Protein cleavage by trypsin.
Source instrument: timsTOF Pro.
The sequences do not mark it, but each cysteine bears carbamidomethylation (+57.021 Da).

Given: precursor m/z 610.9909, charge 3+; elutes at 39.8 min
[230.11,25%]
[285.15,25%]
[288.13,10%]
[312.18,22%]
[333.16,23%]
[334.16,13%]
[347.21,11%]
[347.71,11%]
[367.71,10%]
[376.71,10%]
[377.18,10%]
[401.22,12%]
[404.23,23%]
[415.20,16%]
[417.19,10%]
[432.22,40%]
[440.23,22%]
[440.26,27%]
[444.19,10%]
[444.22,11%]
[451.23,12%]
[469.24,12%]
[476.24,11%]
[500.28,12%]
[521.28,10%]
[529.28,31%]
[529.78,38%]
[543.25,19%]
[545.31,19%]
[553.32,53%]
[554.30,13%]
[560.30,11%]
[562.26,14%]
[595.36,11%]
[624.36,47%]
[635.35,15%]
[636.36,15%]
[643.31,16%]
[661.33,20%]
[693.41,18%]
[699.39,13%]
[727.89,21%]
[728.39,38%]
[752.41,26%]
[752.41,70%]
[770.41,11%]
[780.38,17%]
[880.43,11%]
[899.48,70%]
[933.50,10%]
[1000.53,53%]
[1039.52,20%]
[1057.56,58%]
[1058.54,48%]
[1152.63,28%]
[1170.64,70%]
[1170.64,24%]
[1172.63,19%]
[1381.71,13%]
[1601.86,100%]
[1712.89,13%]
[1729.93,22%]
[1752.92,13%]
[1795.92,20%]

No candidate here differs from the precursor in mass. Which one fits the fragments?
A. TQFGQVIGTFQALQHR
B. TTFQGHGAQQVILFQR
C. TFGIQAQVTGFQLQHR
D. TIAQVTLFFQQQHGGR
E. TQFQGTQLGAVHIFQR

Which one? A, TQFGQVIGTFQALQHR. The matched b and y ions number 20 for A, 2 for B, 4 for C, 1 for D and 8 for E.

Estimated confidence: near certain
Matched peaks:
230.11 → b2
312.18 → y2
376.71 → y6^2+
377.18 → b3
432.22 → internal FGQV
440.23 → y3
529.28 → y9^2+
529.78 → y9^2+ isotope
553.32 → y4
562.26 → b5
624.36 → y5
635.35 → y11^2+
643.31 → b6-18
661.33 → b6
699.39 → y12^2+
727.89 → y13^2+
752.41 → y6
899.48 → y7
1000.53 → y8
1057.56 → y9
1152.63 → y10-18
1170.64 → y10
1601.86 → y14
1712.89 → y15-17
1729.93 → y15